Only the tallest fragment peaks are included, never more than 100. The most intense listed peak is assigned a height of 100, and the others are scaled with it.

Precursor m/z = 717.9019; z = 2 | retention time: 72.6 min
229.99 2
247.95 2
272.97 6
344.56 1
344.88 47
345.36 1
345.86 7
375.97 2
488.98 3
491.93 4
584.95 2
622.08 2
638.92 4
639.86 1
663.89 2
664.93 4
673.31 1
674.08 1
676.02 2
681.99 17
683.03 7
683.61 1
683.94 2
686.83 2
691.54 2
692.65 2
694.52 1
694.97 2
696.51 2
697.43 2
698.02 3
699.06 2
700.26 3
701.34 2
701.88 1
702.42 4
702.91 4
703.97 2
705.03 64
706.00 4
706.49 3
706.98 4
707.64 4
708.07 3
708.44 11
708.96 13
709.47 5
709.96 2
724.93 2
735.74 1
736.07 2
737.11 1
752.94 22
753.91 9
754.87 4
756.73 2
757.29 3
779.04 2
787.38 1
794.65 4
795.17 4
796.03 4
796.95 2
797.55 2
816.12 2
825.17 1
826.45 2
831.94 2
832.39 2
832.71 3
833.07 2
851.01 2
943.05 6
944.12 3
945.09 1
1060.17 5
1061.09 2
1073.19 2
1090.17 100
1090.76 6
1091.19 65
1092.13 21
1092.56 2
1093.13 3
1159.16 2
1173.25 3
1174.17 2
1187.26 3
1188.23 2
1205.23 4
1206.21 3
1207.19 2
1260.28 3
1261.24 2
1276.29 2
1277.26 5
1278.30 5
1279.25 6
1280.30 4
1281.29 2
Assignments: y6 at 681.99; y7 at 796.03; y8 at 943.05; y9 at 1090.17; b1 at 344.88; b2 at 491.93; b3 at 638.92; b4 at 752.94; b7 at 1060.17; b8 at 1173.25; b9 at 1260.28; y6-NH3 at 664.93; y7-NH3 at 779.04; b5-H2O at 831.94; precursor-H2O²⁺ at 708.44; b3 isotope at 639.86; y6 isotope at 683.03; b4 isotope at 753.91; y7 isotope at 796.95; y8 isotope at 944.12; b7 isotope at 1061.09; b8 isotope at 1174.17; b9 isotope at 1261.24
Proposed peptides:
1) [+229.1629]-N[+0.9840]FFNPPIISR 0.60
Observed mass: 1433.789 Da

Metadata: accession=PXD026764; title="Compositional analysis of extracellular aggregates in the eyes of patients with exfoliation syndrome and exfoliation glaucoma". The analysed material came from Homo sapiens. Recorded for this sample: material: lens capsule; fraction: 29% acetonitrile elution step. The proteins underwent trypsin digestion. The fragmentation method was CID, and the measurements were made on Orbitrap Fusion. Fragment m/z values are accurate only to about 0.5.